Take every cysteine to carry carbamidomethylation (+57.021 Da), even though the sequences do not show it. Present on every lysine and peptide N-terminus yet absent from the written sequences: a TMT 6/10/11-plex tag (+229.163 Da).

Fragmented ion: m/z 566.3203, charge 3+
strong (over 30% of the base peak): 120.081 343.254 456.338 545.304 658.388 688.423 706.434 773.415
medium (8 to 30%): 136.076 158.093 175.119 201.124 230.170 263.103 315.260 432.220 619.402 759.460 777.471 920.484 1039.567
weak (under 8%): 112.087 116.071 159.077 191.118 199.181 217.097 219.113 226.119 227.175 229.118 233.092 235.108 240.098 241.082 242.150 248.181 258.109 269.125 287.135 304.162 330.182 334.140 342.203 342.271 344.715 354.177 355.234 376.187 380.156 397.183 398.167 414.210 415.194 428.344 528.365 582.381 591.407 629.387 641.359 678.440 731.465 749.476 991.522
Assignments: 175.119 (y1 +R), 304.162 (y2 +E), 432.220 (y3 +Q), 545.304 (y4 +I), 658.388 (y5 +L), 773.415 (y6 +D), 920.484 (y7 +F), 991.522 (y8 +A), 343.254 (b1 +I), 456.338 (b2 +L), 619.402 (b3 +Y), 706.434 (b4 +S), 777.471 (b5 +A), 1039.567 (b7 +FD), 158.093 (y1-17), 287.135 (y2-17), 414.210 (y3-18), 415.194 (y3-17), 641.359 (y5-17), 688.423 (b4-18), 759.460 (b5-18), 315.260 (a1), 428.344 (a2), 591.407 (a3), 678.440 (a4), 749.476 (a5), 159.077 (internal SA), 191.118 (internal AF-28), 199.181 (internal LI-28), 201.124 (internal DL-28), 219.113 (internal AF), 227.175 (internal LI), 229.118 (internal DL), 235.108 (internal FD-28), 240.098 (internal QE-18), 242.150 (internal IQ), 258.109 (internal QE), 263.103 (internal FD), 334.140 (internal AFD), 342.203 (internal DLI), 355.234 (internal LIQ), 376.187 (internal FDL), 112.087 (imm(R-17)), 120.081 (imm(F)), 136.076 (imm(Y)), 230.170 (intact tag)
ID: ILYSAFDLIQER, secure
Elemental formula: C76[13C]4H126N17[15N]O22
Precursor error: -0.5 ppm
Share of listed intensity explained: 93%
Backbone bonds with an ion: 11 of 11
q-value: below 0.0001
Taxon: Synechococcus elongatus
Neutral mass: 1695.939 Da
Order not fixed by the main ion series: none

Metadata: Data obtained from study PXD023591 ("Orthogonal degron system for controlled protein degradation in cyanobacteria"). Sample source (organism): Synechococcus elongatus PCC 7942 = FACHB-805. Acetone precipitation, TFE-assisted reduction/alkylation, trypsin/LysC digestion, C18 StageTip cleanup, TMT labelling and pooling; nanoLC C18 125-min gradient on Q Exactive HF-X, top-15 HCD DDA. Experimental condition: strain: PCC 7942; method: TMT labelling, nanoLC-MS/MS Q Exactive HF-X, HCD DDA; mixed conditions: uninduced, 2 h induced, 4 h induced degron system (3 replicates each). Cleaved with trypsin.